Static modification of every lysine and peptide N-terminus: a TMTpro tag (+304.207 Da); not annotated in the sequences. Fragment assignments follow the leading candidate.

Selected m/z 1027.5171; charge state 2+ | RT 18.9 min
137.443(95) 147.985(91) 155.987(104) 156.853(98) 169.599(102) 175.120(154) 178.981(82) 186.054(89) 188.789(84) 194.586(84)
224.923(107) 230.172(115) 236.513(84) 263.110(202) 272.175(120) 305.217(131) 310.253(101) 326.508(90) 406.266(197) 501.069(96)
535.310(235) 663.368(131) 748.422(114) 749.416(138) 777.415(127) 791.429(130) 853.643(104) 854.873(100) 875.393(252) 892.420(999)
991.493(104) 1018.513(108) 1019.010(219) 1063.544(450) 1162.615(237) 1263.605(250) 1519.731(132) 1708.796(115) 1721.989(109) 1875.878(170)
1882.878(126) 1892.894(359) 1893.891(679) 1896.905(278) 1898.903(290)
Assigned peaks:
ion	m/z
y1	175.120
cleaved tag	305.217
b1	406.266
b2	535.310
b4	663.368
b5	791.429
y9-NH3	875.393
y9	892.420
y10	991.493
precursor-H2O 2+	1018.513
precursor-NH3 2+	1019.010
b8	1063.544
b9	1162.615
y13	1263.605
y16	1519.731
ID: TEGAQGSQVPGSSSNSTR [90%]
Modified residues: only the fixed ones; Monoisotopic mass: 2052.9997 Da; Mass error: +9.7 ppm; Intensity explained: 46%; Backbone bonds with an ion: 7 of 17; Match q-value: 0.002; From protein: Inactive tyrosine-protein kinase PEAK1 (Peak1, Q69Z38)

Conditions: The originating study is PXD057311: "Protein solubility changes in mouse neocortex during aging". Taxon: Mus musculus. Conditions of this sample: run type: fraction series; material: neocortex; fraction: basic pH fraction 30. Proteins were proteolysed with trypsin. Spectra were recorded on Orbitrap Exploris 480 using HCD fragmentation.